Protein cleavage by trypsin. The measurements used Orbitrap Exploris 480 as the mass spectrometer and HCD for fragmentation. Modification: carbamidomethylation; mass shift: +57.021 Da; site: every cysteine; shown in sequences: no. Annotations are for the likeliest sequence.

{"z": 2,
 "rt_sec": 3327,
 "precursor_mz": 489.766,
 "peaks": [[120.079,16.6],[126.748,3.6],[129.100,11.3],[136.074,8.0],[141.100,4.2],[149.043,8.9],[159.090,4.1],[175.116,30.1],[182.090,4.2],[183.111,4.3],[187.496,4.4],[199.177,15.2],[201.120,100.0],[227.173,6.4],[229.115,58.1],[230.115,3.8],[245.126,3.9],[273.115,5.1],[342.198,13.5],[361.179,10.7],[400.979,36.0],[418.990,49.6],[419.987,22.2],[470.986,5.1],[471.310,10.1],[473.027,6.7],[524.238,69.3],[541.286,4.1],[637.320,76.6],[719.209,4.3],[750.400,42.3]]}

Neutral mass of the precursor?
Taking the proton mass 1.00728 off the m/z and then multiplying by 2 gives 977.517 Da.

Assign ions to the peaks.
175.12	y1
361.18	y3
524.24	y4
637.32	y5
750.40	y6
229.12	b2
342.20	b3
273.12	y2-NH3
201.12	a2
199.18	internal LL-CO
227.17	internal LL
136.07	imm. Y

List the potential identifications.
DLLLYADR - high, 95%

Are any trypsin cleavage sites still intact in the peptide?
The peptide contains none.

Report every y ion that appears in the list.
y1, y3, y4, y5 and y6.

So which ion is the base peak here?
m/z 201.120 is assigned as a2, that is, the first 2 residues (DL), charge 1+, minus CO.

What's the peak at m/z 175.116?
m/z 175.116 is y1: the last residue (R), charge 1+.